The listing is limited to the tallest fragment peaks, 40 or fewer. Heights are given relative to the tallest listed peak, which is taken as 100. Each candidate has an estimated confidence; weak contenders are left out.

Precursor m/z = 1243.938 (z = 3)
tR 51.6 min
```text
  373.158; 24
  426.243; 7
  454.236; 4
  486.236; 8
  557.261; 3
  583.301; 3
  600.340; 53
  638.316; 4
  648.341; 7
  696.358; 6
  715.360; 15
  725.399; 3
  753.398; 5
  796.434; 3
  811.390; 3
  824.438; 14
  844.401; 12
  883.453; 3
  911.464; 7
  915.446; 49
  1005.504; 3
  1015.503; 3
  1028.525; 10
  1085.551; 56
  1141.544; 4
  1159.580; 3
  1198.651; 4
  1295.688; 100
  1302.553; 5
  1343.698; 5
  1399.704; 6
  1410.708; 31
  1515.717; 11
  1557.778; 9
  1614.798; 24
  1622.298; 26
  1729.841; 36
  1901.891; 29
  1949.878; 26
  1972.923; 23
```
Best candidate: GEWLPGLASPDYLTGSLAGDN[+0.9840]GFDPLGLAEDPENLK
Est. probability: 95%
Could also be: none close
Theoretical neutral mass: 3728.7734 Da | Intensity explained: 78% | Backbone bonds with an ion: 19 of 35 | Protein match: Chlorophyll a-b binding protein 4, chloroplastic (LHCA4, P27521) | Residues: 55-90 | Protein's organism: Arabidopsis thaliana
Assignments:
600.340 → y5+
715.360 → y6+
844.401 → y7+
915.446 → y8+
1028.525 → y9+
1085.551 → y10+
1198.651 → y11+
1295.688 → y12+
648.341 → y12++
1410.708 → y13+
1614.798 → y15+
1729.841 → y16+
1901.891 → y18+
1972.923 → y19+
486.236 → b4+
753.398 → b7+
824.438 → b8+
911.464 → b9+
1399.704 → b13+
1557.778 → b15+
583.301 → y5-NH3+
725.399 → a7+
796.434 → a8+

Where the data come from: The analysed material came from Arabidopsis thaliana. Conditions of this sample: strain: Col-0; time: 2.5 weeks growth; medium: soil, 16 hour photoperiod. Enzyme used for proteolysis: trypsin. Tandem mass spectra were obtained on Q Exactive.